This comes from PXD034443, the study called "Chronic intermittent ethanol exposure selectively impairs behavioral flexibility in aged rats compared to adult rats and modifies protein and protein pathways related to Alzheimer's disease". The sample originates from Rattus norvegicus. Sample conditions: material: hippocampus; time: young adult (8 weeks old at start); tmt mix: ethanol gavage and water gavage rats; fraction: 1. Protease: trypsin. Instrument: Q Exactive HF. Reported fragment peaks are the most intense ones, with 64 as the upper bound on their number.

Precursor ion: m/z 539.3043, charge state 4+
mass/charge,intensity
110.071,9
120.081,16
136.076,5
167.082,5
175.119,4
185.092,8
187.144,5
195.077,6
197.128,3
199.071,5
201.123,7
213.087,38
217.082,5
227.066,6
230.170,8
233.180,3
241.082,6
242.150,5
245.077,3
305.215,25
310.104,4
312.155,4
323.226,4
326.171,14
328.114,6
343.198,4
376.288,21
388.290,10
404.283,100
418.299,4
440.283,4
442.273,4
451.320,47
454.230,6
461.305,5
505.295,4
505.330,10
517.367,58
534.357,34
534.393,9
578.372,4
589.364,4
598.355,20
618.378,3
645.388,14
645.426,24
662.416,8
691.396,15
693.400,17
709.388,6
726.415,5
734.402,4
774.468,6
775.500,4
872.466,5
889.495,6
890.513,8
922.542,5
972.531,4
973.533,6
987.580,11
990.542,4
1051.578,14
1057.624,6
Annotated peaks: 404.283: b1 | 517.367: b2 | 451.320: y1 | 213.087: PD internal | 534.357: y2-CH4SO | 305.215: tag ion | 645.426: b3 | 376.288: a1 | 598.355: y2 | 1051.578: y6 | 326.171: LPD internal | 987.580: y6-CH4SO | 185.092: PD-CO internal | 662.416: y3-CH4SO | 709.388: y3-NH3 | 774.468: b4 | 889.495: b5 | 454.230: PDLQ internal | 227.066: ED-H2O internal | 199.071: DT-H2O internal | 726.415: y3 | 242.150: LQ internal | 217.082: DT internal | 872.466: b5-NH3 | 990.542: b6 | 972.531: b6-H2O | 775.500: y4-CH4SO | 245.077: ED internal
Sequence: [TMTpro]-VLQEDTLPDLQM[Oxidation]K[TMTpro] (high)
Modified residues: a TMTpro tag on the N-terminus, oxidation on M12 and a TMTpro tag on K13 | Formula: C82[13C]14H162N18[15N]4O30S | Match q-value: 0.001 | Measured neutral mass: 2153.188 Da